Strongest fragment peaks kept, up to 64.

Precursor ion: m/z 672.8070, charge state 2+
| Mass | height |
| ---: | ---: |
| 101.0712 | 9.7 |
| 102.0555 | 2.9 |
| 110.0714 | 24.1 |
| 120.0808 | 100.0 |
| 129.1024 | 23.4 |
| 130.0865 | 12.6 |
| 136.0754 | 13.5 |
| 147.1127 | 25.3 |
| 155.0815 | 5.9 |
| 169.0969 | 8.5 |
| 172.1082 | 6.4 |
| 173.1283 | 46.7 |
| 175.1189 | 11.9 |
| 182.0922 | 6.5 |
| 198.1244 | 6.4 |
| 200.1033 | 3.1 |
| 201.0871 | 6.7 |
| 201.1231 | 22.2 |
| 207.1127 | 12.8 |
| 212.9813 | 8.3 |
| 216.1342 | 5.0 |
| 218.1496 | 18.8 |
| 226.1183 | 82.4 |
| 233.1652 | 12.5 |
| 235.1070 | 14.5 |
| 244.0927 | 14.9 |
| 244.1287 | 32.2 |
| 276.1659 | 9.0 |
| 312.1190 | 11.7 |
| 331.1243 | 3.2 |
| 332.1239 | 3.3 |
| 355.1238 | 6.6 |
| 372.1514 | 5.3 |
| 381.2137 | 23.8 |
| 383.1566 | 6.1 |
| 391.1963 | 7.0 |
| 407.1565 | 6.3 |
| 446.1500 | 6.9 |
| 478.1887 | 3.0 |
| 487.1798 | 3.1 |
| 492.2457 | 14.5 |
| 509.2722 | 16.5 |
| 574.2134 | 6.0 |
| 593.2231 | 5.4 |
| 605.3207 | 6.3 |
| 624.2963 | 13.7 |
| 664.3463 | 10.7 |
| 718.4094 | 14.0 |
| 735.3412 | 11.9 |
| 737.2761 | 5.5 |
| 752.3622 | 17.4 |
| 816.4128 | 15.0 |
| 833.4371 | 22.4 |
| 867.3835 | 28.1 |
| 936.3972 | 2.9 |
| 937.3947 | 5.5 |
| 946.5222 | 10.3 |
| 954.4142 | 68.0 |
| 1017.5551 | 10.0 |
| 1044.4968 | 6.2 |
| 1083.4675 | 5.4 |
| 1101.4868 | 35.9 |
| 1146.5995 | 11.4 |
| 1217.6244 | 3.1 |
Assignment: [+43.0058]-SIFSDQDQYAK
ID confidence: 0.85
Other contenders: another sequence or form - 0.15
Mods: carbamylation on the N-terminus | Share of listed intensity explained: 66% | Cleavages seen: 9 of 10 | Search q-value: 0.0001 | From protein: Uncharacterized protein (DPMN_187041, A0A9D4I8P9) | Species: Dreissena polymorpha | Neutral mass: 1343.599 Da | Residues the ladder does not order: S1-I2
Peak annotations: imm(Q) (101.0712) | imm(F) (120.0808) | y1-H2O (129.1024) | y1-NH3 (130.0865) | imm(Y) (136.0754) | y1 (147.1127) | y2-NH3 (201.1231) | internal FS-CO (207.1127) | a2 (216.1342) | y2 (218.1496) | b2-H2O (226.1183) | internal FS (235.1070) | internal DQ (244.0927) | b2 (244.1287) | internal SDQ (331.1243) | internal QDQ (372.1514) | y3 (381.2137) | b3 (391.1963) | internal DQY (407.1565) | internal SDQD (446.1500) | internal DQDQ (487.1798) | y4-NH3 (492.2457) | y4 (509.2722) | y5 (624.2963) | y6 (752.3622) | y7 (867.3835) | y8-H2O (936.3972) | y8-NH3 (937.3947) | y8 (954.4142) | y9-H2O (1083.4675) | y9 (1101.4868)

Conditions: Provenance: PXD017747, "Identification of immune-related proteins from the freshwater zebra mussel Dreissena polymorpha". The origin of the sample is Dreissena polymorpha. Digestion enzyme: trypsin. Instrument: Q Exactive HF.